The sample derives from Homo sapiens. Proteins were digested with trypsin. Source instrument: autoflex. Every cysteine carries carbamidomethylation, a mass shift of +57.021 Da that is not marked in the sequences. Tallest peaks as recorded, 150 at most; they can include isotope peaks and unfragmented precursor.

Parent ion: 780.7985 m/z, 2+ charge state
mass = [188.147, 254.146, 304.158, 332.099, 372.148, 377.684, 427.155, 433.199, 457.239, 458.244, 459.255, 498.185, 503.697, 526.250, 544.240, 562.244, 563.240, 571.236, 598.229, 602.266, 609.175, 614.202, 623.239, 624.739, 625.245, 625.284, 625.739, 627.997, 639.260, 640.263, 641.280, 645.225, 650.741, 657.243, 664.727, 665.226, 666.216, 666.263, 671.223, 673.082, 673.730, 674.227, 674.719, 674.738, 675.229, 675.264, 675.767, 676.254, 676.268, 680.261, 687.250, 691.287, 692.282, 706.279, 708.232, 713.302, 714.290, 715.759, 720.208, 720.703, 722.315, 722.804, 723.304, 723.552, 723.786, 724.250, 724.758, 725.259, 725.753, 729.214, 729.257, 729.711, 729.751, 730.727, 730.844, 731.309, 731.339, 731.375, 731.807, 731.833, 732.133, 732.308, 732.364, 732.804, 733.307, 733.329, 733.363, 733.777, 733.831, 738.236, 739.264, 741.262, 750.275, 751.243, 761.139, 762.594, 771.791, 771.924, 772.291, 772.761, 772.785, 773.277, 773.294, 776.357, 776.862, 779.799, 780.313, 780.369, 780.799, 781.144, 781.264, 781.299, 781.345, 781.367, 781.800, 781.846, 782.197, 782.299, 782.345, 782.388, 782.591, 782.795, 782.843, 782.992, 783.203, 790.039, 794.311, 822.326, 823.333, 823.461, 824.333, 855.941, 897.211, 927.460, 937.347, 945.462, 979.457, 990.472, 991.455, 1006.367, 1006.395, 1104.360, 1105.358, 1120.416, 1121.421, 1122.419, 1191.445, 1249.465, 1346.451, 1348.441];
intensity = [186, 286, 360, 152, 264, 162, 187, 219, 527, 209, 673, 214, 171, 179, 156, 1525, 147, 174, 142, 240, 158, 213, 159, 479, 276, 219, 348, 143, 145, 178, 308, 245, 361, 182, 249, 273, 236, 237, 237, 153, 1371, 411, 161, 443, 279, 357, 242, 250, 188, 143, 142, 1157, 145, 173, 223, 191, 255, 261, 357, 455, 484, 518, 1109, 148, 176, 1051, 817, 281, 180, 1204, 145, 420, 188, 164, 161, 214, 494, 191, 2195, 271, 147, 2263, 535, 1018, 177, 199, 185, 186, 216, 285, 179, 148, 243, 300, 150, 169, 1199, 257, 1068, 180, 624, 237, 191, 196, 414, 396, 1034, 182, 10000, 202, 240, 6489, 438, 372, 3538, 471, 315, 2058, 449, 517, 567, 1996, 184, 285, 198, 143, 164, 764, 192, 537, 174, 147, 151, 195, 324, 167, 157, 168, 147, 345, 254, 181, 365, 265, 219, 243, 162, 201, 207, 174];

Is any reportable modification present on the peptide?
Yep: phosphorylation on S6.

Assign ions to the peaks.
304.158 (y2+); 433.199 (y3+); 562.244 (y4+); 691.287 (y5+); 822.326 (y6+); 937.347 (y7+); 1104.360 (y8+); 645.225 (y10++); 1346.451 (y11+); 673.730 (y11++); 724.250 (y12++); 457.239 (b5+); 739.264 (b7+); 544.240 (y4-H2O+); 1006.367 (y8-H3PO4+); 503.697 (y8-H3PO4++); 1120.416 (y9-H3PO4+); 1191.445 (y10-H3PO4+); 624.739 (y11-H3PO4++); 664.727 (y11-H2O++); 665.226 (y11-NH3++); 675.264 (y12-H3PO4++); 254.146 (b3-H2O+); 641.280 (b7-H3PO4+); 731.807 (parent-H3PO4++); 771.791 (parent-H2O++); 780.799 (parent++); 458.244 (b5+ 13C); 625.245 (y11-H3PO4++ 13C); 674.227 (y11++ 13C); 675.767 (y12-H3PO4++ 13C); 676.268 (y12-H3PO4++ 13C2); 724.758 (y12++ 13C); 725.259 (y12++ 13C2); 732.308 (parent-H3PO4++ 13C); 732.804 (parent-H3PO4++ 13C2); 733.307 (parent-H3PO4++ 13C3); 772.291 (parent-H2O++ 13C); 781.299 (parent++ 13C); 781.800 (parent++ 13C2); 782.299 (parent++ 13C3); 823.333 (y6+ 13C); 824.333 (y6+ 13C2); 1121.421 (y9-H3PO4+ 13C); 1122.419 (y9-H3PO4+ 13C2)

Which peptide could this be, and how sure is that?
LTGANS[+79.9663]DMEEEER [0.99]

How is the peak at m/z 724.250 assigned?
The identity of the m/z 724.250 peak is y12++: the last 12 residues (TGANSDMEEEER), charge 2+.

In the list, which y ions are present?
y2, y3, y4, y5, y6, y7, y8, y10, y11 and y12.